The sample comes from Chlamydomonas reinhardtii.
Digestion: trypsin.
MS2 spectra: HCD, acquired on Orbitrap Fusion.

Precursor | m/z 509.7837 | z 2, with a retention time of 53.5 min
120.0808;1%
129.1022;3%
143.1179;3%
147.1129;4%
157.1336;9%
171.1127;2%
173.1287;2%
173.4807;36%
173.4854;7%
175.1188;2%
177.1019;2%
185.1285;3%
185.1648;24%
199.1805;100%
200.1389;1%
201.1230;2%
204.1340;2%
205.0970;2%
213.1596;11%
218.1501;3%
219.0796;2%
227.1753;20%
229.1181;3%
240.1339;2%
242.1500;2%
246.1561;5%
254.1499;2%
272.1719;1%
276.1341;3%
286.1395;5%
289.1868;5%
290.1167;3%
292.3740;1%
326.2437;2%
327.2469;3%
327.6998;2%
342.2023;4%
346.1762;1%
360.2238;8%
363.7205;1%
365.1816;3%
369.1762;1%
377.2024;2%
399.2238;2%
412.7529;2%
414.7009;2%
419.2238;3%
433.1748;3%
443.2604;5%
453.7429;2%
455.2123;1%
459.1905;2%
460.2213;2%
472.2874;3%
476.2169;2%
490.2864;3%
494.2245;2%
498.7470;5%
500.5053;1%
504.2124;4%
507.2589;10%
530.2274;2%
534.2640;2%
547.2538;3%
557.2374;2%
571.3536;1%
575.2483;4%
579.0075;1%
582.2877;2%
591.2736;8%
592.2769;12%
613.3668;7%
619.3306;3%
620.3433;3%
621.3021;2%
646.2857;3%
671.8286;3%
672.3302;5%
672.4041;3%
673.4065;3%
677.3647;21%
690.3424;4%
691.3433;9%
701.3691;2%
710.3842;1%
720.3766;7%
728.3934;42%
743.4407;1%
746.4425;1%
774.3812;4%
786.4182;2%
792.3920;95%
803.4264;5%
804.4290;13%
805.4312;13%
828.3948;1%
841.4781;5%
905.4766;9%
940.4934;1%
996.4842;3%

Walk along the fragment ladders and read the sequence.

The 2+ precursor at m/z 509.7837 corresponds to a neutral mass of 1017.553 Da.

Take water plus a proton (19.018) as the start and read the y series from the C-terminus:
y1 147.1129: +128.0951 = K
y2 218.1501: +71.0372 = A
y3 289.1868: +71.0367 = A
y4 360.2238: +71.0370 = A
y5 507.2589: +147.0351 = M(+15.99)
y6 620.3433: +113.0844 = L/I
y7 677.3647: +57.0214 = G
y8 792.3920: +115.0273 = D
y9 905.4766: +113.0846 = L/I
Last y ion to MH+: 113.08 = L/I

The b-ion series, read from the N-terminus, with a start of 1.007 (one proton):
b2 227.1753: +226.1680 = maybe L/I + L/I
b3 342.2023: +115.0270 = D
b4 399.2238: +57.0215 = G

Peptide match LIDGIM[Oxidation]AAAK; calc. mass 1017.553 Da. Caveat: nothing in these steps tells L from I.

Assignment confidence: 99%
Fragment matches:
y1: 147.1129
y2: 218.1501
y3: 289.1868
y4: 360.2238
y5: 507.2589
y6: 620.3433
y7: 677.3647
y8: 792.3920
y9: 905.4766
b2: 227.1753
b3: 342.2023
b4: 399.2238
y1-H2O: 129.1022
y2-H2O: 200.1389
y2-NH3: 201.1230
y5-CH4SO: 443.2604
y7-CH4SO: 613.3668
y8-CH4SO: 728.3934
y8-H2O: 774.3812
y9-CH4SO: 841.4781
a2: 199.1805
GI-CO internal: 143.1179
GI internal: 171.1127
M[Oxidation]A internal: 219.0796
ID internal: 229.1181
IDG internal: 286.1395
M[Oxidation]AA internal: 290.1167
DGIM[Oxidation] internal: 433.1748